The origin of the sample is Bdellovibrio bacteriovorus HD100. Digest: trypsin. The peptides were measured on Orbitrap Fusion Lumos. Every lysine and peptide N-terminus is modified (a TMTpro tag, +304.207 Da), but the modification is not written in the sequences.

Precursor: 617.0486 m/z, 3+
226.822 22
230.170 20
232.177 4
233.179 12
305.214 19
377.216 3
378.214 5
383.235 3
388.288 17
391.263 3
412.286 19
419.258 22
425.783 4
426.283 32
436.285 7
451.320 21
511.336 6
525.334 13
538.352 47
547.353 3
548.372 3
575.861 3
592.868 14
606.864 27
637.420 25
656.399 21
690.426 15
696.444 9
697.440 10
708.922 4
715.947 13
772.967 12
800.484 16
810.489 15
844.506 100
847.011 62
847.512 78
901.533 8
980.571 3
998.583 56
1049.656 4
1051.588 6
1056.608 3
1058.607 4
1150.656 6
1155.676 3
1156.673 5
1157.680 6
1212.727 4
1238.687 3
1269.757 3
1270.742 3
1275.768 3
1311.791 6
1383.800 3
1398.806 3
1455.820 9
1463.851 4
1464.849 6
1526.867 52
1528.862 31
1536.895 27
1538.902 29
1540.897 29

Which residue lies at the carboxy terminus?
It is lysine (K).

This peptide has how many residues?
Residues: 8.

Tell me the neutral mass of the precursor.
In daltons, 1848.124, from (m/z − 1.00728) × 3.

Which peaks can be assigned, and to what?
y6: 998.583
y2: 538.352
b2 2+: 426.283
b5 2+: 606.864
y3: 637.420
b1: 419.258
b6 2+: 656.399
y1: 451.320
intact tag: 305.214
y4: 800.484
y7 2+: 715.947
b4 2+: 525.334
y5: 901.533
b6: 1311.791
b4: 1049.656
b5: 1212.727
y6-H2O: 980.571
a1: 391.263

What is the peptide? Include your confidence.
* NKPTYVSK - very strong

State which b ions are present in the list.
b1, b2, b4, b5 and b6.

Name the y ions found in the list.
y1, y2, y3, y4, y5, y6 and y7.

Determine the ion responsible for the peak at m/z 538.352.
Peak at m/z 538.352, assigned y2: the last 2 residues (SK), charge 1+.

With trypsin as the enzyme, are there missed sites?
No.